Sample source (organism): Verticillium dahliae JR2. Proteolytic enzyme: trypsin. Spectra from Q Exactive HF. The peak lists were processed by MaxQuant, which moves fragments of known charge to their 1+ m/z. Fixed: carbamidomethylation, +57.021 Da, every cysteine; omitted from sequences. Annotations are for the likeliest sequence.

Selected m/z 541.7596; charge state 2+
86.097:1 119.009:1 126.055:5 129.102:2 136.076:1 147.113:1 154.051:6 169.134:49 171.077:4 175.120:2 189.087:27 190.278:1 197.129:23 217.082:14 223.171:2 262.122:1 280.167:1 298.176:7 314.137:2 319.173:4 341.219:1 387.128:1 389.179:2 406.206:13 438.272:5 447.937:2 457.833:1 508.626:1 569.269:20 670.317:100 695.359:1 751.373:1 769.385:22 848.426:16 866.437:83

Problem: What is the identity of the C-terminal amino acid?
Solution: Arginine (R)

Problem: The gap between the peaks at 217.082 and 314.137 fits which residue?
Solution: The gap is 97.055, which matches proline (P), residue mass 97.053.

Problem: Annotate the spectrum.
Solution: imm(Y) (136.076) | internal PV-CO (169.134) | y1 (175.120) | a2 (189.087) | internal PV (197.129) | b2 (217.082) | internal PVT-H2O (280.167) | internal PVT (298.176) | b3 (314.137) | y3 (319.173) | y4-NH3 (389.179) | y4 (406.206) | y5 (569.269) | y6 (670.317) | y7-H2O (751.373) | y7 (769.385) | y8-H2O (848.426) | y8 (866.437)

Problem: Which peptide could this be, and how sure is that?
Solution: SEPVTYSGSR
Confidence in the match: 0.99